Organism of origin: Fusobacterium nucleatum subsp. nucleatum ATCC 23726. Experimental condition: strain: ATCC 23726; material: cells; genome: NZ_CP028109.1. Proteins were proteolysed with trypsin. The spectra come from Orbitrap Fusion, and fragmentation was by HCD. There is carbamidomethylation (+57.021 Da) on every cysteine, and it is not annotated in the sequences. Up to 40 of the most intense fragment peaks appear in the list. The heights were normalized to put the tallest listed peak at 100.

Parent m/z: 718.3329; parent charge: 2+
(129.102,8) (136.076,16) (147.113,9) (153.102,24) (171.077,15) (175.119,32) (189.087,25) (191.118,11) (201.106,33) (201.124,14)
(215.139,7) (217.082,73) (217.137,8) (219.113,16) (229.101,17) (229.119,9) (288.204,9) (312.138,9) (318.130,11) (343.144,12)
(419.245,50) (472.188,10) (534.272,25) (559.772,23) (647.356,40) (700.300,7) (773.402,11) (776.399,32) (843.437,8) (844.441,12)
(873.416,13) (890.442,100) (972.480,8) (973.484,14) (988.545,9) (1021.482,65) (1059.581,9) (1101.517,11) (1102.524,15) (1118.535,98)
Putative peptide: TDTPMNELDMLR
Estimated confidence: 99%
Error: +2.1 ppm; Bond coverage: 10 of 11; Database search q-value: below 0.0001; Protein match: Peptidase, U32 family (yegQ, D5RCV1); Residues: 396-407; Protein's organism: Fusobacterium nucleatum
Ions assigned: y1 (175.119) | a2 (189.087) | internal PM-CO (201.106) | internal LD-CO (201.124) | b2 (217.082) | internal PM (229.101) | internal LD (229.119) | y2 (288.204) | b3 (318.130) | internal PMN (343.144) | y3 (419.245) | internal PMNE (472.188) | y4 (534.272) | y9(2+) (559.772) | y5 (647.356) | internal PMNELD (700.300) | y6 (776.399) | y7-NH3 (873.416) | y7 (890.442) | y8 (1021.482) | y9-NH3 (1101.517) | y9-NH3+i (1102.524) | y9 (1118.535)